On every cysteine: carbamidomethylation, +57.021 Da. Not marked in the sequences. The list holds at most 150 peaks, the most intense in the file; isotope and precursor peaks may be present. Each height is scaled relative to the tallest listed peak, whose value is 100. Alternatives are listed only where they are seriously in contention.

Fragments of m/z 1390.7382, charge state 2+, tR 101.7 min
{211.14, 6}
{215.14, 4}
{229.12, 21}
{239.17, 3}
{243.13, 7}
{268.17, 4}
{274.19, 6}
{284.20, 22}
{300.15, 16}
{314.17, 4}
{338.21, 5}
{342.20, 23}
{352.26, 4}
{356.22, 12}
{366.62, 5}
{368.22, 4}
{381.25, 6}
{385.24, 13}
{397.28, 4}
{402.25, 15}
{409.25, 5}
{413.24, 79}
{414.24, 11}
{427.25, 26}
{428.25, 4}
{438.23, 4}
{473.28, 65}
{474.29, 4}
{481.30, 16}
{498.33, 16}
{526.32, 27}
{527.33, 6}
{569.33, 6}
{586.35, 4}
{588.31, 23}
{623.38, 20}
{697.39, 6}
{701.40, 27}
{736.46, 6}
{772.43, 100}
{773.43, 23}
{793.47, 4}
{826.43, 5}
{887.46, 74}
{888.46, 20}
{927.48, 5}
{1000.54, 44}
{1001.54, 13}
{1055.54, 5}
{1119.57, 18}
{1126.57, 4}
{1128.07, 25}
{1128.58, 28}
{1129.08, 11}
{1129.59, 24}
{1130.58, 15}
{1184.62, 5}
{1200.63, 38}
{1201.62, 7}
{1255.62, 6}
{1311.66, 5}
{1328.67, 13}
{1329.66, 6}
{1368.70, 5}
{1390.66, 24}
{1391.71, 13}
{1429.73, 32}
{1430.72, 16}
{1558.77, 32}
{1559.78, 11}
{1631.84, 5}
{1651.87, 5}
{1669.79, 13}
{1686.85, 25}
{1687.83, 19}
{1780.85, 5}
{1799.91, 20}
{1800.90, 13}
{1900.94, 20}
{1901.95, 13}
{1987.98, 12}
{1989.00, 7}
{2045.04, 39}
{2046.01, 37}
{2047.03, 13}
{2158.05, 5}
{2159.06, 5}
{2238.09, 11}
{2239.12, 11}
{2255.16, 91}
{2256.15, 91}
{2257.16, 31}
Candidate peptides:
1. LAVELPIGSTLQETQAELDALDAQVR 0.99
Modifications: none
Monoisotopic mass: 2779.4604 Da
Precursor error: +0.5 ppm
Intensity explained: 81%
Backbone bonds with an ion: 22 of 25
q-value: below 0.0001
Source protein: RND transporter, hydrophobe/amphiphile efflux-1 (HAE1) family (MXAN_2967, Q1D847)
Taxon: Myxococcus xanthus
Observed mass: 2779.462 Da
Ions assigned:
211.14 → LP internal
215.14 → TL internal
229.12 → VE internal
243.13 → EL internal
268.17 → PIG internal
274.19 → y2
284.20 → b3
300.15 → AVE internal
314.17 → AEL internal
342.20 → VEL internal
381.25 → LPIG internal
385.24 → a4
402.25 → y3
413.24 → b4
414.24 → b4 isotope
473.28 → y4
474.29 → y4 isotope
498.33 → a5
526.32 → b5
527.33 → b5 isotope
569.33 → PIGSTL internal
588.31 → y5
623.38 → b6
701.40 → y6
736.46 → b7
772.43 → y7
773.43 → y7 isotope
793.47 → b8
887.46 → y8
888.46 → y8 isotope
1000.54 → y9
1001.54 → y9 isotope
1119.57 → y21-NH3++
1128.07 → y21++
1128.58 → y21++ isotope
1129.08 → y21++ 2nd isotope
1129.59 → y21++ 3rd isotope
1184.62 → y22++
1200.63 → y11
1311.66 → y12-NH3
1328.67 → y12
1329.66 → y12 isotope
1429.73 → y13
1430.72 → y13 isotope
1558.77 → y14
1559.78 → y14 isotope
1651.87 → b16
1669.79 → y15-NH3
1686.85 → y15
1799.91 → y16
1900.94 → y17
1901.95 → y17 isotope
1987.98 → y18
1989.00 → y18 isotope
2045.04 → y19
2255.16 → y21
2256.15 → y21 isotope
2257.16 → y21 2nd isotope

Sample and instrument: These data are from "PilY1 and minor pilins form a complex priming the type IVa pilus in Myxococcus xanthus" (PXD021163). The specimen is from Myxococcus xanthus DK 1622. The proteins had been digested by trypsin. Mass spectrometer: Q Exactive.